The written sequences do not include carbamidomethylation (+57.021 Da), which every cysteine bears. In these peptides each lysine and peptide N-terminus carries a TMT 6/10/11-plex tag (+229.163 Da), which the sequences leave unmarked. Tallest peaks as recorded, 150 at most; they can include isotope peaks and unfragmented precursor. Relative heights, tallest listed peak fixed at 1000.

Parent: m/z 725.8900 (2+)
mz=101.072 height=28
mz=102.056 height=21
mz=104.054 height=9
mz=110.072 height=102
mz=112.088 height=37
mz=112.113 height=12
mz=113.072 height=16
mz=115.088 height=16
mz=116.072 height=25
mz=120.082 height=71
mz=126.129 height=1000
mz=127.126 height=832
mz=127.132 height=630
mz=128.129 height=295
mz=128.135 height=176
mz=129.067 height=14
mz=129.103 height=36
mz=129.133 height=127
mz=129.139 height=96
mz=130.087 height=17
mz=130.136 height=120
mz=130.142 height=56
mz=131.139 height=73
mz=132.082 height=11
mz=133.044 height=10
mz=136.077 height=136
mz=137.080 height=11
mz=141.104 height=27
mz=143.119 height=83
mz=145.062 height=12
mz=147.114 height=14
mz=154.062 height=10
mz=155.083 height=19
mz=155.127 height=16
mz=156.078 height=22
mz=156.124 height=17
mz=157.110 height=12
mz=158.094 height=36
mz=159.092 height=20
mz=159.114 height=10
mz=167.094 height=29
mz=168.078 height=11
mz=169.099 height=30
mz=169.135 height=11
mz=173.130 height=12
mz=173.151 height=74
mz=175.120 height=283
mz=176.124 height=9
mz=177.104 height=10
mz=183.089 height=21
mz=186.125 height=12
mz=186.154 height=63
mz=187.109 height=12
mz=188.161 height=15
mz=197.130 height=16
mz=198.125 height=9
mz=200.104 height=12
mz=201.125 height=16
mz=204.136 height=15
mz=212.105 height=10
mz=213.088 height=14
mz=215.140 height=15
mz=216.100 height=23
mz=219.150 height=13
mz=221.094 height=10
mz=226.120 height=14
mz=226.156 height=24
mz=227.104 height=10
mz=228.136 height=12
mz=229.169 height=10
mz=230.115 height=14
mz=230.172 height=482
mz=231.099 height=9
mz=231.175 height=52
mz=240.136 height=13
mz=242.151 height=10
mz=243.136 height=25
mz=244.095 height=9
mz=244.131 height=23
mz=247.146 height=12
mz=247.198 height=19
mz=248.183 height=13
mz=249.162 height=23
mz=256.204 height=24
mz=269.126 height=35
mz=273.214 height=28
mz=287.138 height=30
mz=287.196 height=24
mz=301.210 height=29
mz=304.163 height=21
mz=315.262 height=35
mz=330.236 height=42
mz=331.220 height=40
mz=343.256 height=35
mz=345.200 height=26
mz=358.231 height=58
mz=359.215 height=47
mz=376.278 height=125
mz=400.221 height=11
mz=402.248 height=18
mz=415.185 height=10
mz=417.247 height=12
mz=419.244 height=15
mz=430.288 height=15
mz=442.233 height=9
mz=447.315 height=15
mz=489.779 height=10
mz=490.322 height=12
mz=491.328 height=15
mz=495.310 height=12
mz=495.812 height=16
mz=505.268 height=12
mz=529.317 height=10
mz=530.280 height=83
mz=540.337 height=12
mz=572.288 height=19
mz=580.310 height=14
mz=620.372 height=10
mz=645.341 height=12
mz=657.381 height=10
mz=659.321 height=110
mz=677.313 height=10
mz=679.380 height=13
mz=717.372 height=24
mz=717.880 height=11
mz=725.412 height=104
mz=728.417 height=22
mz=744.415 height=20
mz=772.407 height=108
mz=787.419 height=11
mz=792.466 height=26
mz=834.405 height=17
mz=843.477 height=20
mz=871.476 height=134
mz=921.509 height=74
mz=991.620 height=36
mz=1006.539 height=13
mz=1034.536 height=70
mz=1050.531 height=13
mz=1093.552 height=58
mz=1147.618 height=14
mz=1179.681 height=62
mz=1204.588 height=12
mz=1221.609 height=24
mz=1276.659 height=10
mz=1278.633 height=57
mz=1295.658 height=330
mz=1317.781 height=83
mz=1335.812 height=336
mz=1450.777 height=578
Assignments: 175.120 is y1; 304.163 is y2; 417.247 is y3; 580.310 is y4; 679.380 is y5; 792.466 is y6; 921.509 is y7; 1093.552 is y9; 358.231 is b1; 530.280 is b3; 659.321 is b4; 772.407 is b5; 871.476 is b6; 1034.536 is b7; 1147.618 is b8; 1276.659 is b9; 157.110 is y1-H2O; 158.094 is y1-NH3; 287.138 is y2-NH3; 400.221 is y3-NH3; 330.236 is a1; 744.415 is a5; 843.477 is a6; 1006.539 is a7; 717.372 is precursor-NH3²⁺; 1450.777 is precursor; 415.185 is internal GDEI; 505.268 is internal EIVY; 101.072 is immonium Q; 102.056 is immonium E; 112.088 is immonium R-NH3; 136.077 is immonium Y; 230.172 is tag ion; 126.129 is reporter; 127.126 is reporter; 127.132 is reporter; 128.129 is reporter; 128.135 is reporter; 129.133 is reporter; 129.139 is reporter; 130.136 is reporter; 130.142 is reporter; 131.139 is reporter; 137.080 is immonium Y+i; 176.124 is y1+i; 231.175 is tag ion+i; 717.880 is precursor-NH3²⁺+i
Plausible peptides:
- QGDEIVYIER (secure)
Modifications: only the fixed ones; Mass error: -0.8 ppm; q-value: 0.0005

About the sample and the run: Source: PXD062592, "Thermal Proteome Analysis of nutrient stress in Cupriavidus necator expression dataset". The biological material was derived from Cupriavidus necator H16. Experimental condition: strain: H16; material: cells. The enzyme used for digestion was trypsin. Mass spectrometer used: Q Exactive. The peak lists were processed by MaxQuant, which moves fragments of known charge to their 1+ m/z.